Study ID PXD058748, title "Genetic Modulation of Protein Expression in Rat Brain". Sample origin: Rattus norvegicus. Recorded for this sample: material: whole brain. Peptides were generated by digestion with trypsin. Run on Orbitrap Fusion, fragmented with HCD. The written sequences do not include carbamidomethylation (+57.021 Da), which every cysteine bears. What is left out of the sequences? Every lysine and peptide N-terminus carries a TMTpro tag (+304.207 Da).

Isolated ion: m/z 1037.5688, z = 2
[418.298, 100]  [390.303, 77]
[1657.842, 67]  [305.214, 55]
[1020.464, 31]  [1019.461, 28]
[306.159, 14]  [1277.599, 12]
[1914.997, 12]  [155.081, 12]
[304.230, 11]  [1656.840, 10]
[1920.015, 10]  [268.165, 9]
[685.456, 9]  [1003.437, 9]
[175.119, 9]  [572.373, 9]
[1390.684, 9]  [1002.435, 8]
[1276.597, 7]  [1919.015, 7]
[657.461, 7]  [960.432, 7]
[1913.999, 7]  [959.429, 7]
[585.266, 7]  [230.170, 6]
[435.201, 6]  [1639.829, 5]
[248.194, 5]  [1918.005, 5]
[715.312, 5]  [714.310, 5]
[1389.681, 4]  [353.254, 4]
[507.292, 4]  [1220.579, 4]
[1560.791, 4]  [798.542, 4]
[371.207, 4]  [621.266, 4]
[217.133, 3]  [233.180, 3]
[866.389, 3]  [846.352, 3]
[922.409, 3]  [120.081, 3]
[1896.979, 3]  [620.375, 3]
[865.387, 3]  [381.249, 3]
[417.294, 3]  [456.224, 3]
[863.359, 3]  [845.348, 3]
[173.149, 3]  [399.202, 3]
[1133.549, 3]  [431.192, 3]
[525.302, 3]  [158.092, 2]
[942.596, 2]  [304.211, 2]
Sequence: LPGLIGSIPGPFGEEMR, very strong, 99%
Modifications: only the fixed ones | Elemental formula: C88[13C]7H153N21[15N]2O26S | Explained intensity: 66% | Backbone bonds with an ion: 12 of 16 | Organism: Rattus norvegicus | Order not fixed by the main ion series: P2-G3, G6-S7, P11-F12, G13-E14
Peak annotations:
175.119  y1
306.159  y2
435.201  y3
621.266  y5
865.387  y7
922.409  y8
1019.461  y9
1276.597  y12
1389.681  y13
1656.840  y16
418.298  b1
572.373  b3
685.456  b4
798.542  b5
942.596  b7
158.092  y1-17
1002.435  y9-17
390.303  a1
657.461  a4
155.081  PG internal
268.165  PGL internal
381.249  PGLI internal
399.202  PGPF internal
431.192  PFGE internal
456.224  PGPFG internal
525.302  PGLIGS internal
585.266  PGPFGE internal
120.081  imm. F
305.214  intact tag
866.389  y7 M+1
1003.437  y9-17 M+1
1020.464  y9 M+1